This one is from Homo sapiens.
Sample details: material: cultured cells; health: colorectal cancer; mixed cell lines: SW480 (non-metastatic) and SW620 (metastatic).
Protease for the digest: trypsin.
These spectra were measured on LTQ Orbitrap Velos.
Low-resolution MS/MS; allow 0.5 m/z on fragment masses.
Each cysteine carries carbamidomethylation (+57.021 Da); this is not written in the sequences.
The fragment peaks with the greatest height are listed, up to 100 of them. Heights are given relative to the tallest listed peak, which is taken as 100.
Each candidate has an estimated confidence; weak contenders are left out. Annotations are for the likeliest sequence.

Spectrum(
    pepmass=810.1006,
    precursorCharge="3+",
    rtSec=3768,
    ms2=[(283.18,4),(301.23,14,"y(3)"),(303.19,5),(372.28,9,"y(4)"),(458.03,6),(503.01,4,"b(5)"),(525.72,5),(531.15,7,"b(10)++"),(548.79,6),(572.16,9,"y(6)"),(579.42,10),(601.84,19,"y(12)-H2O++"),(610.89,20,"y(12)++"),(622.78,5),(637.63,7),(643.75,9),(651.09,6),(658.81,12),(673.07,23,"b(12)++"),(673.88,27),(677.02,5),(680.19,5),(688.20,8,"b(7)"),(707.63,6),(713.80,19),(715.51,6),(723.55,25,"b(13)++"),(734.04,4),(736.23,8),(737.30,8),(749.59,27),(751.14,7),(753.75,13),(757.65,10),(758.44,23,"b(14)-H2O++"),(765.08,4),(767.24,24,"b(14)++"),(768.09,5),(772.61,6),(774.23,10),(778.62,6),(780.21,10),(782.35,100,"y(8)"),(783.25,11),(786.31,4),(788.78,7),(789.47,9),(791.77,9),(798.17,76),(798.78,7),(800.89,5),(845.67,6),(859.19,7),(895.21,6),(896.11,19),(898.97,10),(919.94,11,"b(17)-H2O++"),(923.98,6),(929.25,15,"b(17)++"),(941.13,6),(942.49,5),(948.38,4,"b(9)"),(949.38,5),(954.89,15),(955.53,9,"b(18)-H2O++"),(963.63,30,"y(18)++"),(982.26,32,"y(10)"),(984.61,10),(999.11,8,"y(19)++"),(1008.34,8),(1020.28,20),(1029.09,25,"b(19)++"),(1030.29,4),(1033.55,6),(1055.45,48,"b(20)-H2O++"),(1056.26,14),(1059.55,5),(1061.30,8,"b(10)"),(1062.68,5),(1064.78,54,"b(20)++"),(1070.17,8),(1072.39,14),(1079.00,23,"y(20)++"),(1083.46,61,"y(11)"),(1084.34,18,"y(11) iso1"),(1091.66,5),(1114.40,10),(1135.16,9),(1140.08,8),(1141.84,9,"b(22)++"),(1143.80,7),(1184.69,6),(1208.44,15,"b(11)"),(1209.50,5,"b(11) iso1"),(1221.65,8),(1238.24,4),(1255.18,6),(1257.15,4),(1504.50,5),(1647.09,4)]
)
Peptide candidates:
1. AAECAGKLFLFHTSLPIAEAPGK	99%
Chemical formula: C111H174N28O31S
Share of listed intensity explained: 51%
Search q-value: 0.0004
Protein: Protein transport protein Sec24C (SEC24C, P53992)
Position in protein: 632-654
Observed mass: 2427.280 Da
Residues the ladder does not order: A1-E3, G6-K7, L8-F9, P16-I17, A18-E19, P21-G22